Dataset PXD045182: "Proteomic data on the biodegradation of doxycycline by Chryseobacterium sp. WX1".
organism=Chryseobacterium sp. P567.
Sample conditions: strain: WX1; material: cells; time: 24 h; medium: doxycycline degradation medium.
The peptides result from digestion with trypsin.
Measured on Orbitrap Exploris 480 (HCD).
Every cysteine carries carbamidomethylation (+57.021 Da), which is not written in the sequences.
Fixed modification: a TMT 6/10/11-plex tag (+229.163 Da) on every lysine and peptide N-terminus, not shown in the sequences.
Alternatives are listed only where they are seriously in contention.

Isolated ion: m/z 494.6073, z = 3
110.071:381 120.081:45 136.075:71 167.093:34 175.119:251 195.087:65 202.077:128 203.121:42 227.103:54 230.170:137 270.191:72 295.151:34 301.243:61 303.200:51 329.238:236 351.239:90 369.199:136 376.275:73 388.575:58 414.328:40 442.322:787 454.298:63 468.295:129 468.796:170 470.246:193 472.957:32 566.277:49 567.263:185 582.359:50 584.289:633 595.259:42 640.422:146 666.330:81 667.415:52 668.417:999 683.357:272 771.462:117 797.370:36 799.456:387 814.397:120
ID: VLPEMVNTGHR
Conf.: confident, 99%
Alternatives: none close
Elemental formula: C61[13C]4H109N18[15N]O18S | Calculated monoisotopic mass: 1480.8023 Da | Error: -1.5 ppm | Intensity explained: 82% | Source protein: Cupin (EU348_09015, A0A411DLV4) | Location: 113-123 | Peptide ends: one end was not made by the enzyme | Residues whose order the peaks leave open: P3-E4, G9-H10
Peak annotations:
110.07,imm. H
167.09,internal GH-CO
175.12,y_1
195.09,internal GH
227.10,internal PE
230.17,cleaved tag
295.15,y_2-NH3
301.24,a_1
329.24,b_1
369.20,y_3
414.33,a_2
442.32,b_2
470.25,y_4
566.28,y_5-H2O
567.26,y_5-NH3
584.29,y_5
640.42,a_4
666.33,y_6-NH3
668.42,b_4
683.36,y_6
771.46,a_5
797.37,y_7-NH3
799.46,b_5
814.40,y_7